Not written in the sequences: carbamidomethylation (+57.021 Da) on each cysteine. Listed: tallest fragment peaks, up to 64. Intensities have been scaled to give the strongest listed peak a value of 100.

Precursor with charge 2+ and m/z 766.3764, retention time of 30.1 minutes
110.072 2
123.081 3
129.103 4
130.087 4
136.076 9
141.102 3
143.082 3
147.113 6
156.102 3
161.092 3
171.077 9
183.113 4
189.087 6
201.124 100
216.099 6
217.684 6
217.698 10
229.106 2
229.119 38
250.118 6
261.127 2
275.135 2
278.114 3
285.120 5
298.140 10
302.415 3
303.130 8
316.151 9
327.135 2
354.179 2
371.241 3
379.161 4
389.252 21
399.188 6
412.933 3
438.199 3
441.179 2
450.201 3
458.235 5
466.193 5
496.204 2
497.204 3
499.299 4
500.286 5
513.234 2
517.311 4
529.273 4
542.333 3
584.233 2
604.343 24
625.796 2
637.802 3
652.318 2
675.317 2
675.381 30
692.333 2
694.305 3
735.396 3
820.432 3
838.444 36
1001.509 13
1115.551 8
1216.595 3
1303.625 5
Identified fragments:
mz,ion
147.113,y1 +K
389.252,y2 +K(gg)
517.311,y3 +Q
604.343,y4 +S
675.381,y5 +A
838.444,y6 +Y
1001.509,y7 +Y
1115.551,y8 +N
1216.595,y9 +T
1303.625,y10 +S
652.318,y10^2
229.119,b2 +DI
316.151,b3 +S
694.305,b6 +TNY
129.103,y1-18
130.087,y1-17
371.241,y2-18
499.299,y3-18
500.286,y3-17
820.432,y6-18
298.140,b3-18
399.188,b4-18
513.234,b5-18
201.124,a2
161.092,int ST-28
171.077,int ST-18
189.087,int ST
216.099,int TN
250.118,int NY-28
278.114,int NY
285.120,int STN-18
303.130,int STN
327.135,int YY
379.161,int TNY
441.179,int NYY
450.201,int YASQ
458.235,int SQK(gg)
466.193,int STNY
529.273,int ASQK(gg)
136.076,immonium Y
Ranked matches: {"DISTNYYASQK(gg)K": "high, 99%"}
PTMs: a diglycine remnant of ubiquitin on K11 | Elemental formula: C66H102N18O24 | Monoisotopic mass: 1530.7314 Da | Precursor mass error: +4.4 ppm | Explained intensity: 85% | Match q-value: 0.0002 | Species: Homo sapiens | Order taken from the database: D1-I2

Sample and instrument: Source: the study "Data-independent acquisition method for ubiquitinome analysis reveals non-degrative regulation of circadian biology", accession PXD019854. Taxonomy: Homo sapiens. Conditions of this sample: strain: U2OS; material: cells; treatment: MG132 (proteasome inhibitor); dose: 10 µM; time: 4 h; medium: DMEM with 10% fetal bovine serum; extract: diGly (K-ε-GG) antibody enrichment; fraction: pool P1. The proteins underwent trypsin digestion. Fragmentation by HCD; spectra measured on Q Exactive.